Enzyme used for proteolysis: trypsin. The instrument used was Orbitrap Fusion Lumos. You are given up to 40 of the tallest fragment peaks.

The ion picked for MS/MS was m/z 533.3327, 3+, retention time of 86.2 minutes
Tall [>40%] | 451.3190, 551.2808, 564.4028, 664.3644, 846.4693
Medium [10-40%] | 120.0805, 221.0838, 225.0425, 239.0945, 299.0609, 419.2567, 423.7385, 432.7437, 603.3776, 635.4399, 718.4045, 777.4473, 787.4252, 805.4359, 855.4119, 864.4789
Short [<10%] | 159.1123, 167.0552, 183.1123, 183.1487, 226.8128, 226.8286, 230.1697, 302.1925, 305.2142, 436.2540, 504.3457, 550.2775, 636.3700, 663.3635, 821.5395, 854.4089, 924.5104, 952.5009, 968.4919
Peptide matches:
#1 [TMTpro]-MDIISVALK[TMTpro] - 99%
Modifications: a TMTpro tag on the N-terminus and a TMTpro tag on K9
Formula: C60[13C]14H130N12[15N]4O19S
Mass error: -0.5 ppm
Cleavages seen: 8 of 8
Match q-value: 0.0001
Measured neutral mass: 1596.976 Da
Order not fixed by the main ion series: none
Peak identities:
305.2142,intact tag
436.2540,b1
451.3190,y1
551.2808,b2
564.4028,y2
635.4399,y3
636.3700,a3
664.3644,b3
777.4473,b4
821.5395,y5
846.4693,b5-H2O
864.4789,b5